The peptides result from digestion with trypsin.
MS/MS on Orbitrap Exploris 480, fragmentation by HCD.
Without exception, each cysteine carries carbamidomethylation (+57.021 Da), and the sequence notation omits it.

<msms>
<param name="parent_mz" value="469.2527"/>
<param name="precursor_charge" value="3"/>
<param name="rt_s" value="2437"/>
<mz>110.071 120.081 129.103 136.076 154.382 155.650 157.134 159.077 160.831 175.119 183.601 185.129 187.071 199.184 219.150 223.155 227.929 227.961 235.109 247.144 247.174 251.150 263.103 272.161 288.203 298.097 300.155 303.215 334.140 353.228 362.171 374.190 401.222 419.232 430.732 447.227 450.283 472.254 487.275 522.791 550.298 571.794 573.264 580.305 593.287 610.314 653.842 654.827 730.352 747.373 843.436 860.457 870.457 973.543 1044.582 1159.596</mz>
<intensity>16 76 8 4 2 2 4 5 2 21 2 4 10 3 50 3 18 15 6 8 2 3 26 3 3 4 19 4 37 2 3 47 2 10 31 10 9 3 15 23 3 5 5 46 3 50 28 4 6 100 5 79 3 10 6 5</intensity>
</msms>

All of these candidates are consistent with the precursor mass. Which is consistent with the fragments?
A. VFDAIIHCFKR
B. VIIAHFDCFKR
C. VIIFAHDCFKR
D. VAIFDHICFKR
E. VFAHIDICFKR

A
Per candidate, the matched b and y ions number 17 for A, 5 for B, 5 for C, 7 for D and 8 for E.

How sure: near certain, 99%
Matched peaks: imm H at 110.07, imm F at 120.08, AI-CO internal at 157.13, DA-CO internal at 159.08, y1+ at 175.12, AI internal at 185.13, DA internal at 187.07, a2+ at 219.15, IH-CO internal at 223.16, FD-CO internal at 235.11, b2+ at 247.14, IH internal at 251.15, FD internal at 263.10, HC internal at 298.10, DAI internal at 300.16, y2+ at 303.22, FDA internal at 334.14, b3+ at 362.17, y5++ at 374.19, y6++ at 430.73, FDAI internal at 447.23, y3+ at 450.28, y7++ at 487.28, y8++ at 522.79, y9-NH3++ at 571.79, HCFK internal at 573.26, y9++ at 580.31, y4-NH3+ at 593.29, y4+ at 610.31, y10++ at 653.84, y5-NH3+ at 730.35, y5+ at 747.37, y6-NH3+ at 843.44, y6+ at 860.46, y7+ at 973.54, y8+ at 1044.58, y9+ at 1159.60